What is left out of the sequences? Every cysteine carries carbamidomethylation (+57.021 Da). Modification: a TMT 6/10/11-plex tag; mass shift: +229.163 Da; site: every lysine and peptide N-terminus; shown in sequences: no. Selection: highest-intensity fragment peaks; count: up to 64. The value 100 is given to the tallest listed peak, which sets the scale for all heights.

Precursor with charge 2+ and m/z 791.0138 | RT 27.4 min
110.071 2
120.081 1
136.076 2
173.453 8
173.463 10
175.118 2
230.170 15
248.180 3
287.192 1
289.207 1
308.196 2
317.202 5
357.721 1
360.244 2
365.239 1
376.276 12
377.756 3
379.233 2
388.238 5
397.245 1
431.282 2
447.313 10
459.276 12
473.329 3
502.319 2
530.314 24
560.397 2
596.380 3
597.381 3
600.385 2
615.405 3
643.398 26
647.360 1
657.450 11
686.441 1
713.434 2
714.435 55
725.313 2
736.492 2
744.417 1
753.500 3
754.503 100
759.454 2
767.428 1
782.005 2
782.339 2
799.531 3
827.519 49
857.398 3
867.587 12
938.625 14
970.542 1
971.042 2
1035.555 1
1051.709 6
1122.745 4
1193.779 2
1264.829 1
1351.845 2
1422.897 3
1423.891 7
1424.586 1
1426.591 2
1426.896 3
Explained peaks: 376.28 -> y1 +K, 447.31 -> y2 +A, 560.40 -> y3 +I, 657.45 -> y4 +P, 754.50 -> y5 +P, 867.59 -> y6 +L, 938.63 -> y7 +A, 1051.71 -> y8 +I, 1122.75 -> y9 +A, 1193.78 -> y10 +A, 1264.83 -> y11 +A, 317.20 -> b1 +S, 388.24 -> b2 +A, 459.28 -> b3 +A, 530.31 -> b4 +A, 643.40 -> b5 +I, 714.44 -> b6 +A, 827.52 -> b7 +L, 289.21 -> a1, 360.24 -> a2, 431.28 -> a3, 502.32 -> a4, 615.41 -> a5, 686.44 -> a6, 782.01 -> prec-18^2, 308.20 -> internal-LPP, 379.23 -> internal-ALPP, 230.17 -> cleaved tag
Match: SAAAIALPPIAK
Confidence: firm, 99%
PTMs: only the fixed ones
Monoisotopic mass: 1580.0067 Da
Precursor error: +4.0 ppm
Matched intensity: 81%
Precursor neutral mass: 1580.013 Da

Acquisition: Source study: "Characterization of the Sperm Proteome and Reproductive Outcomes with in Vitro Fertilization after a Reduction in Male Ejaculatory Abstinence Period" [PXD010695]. The specimen is from Homo sapiens. The sample: material: sperm from semen; clinical group: normal. The sample was digested using trypsin. Fragmentation was carried out by HCD, with Orbitrap Fusion as the instrument.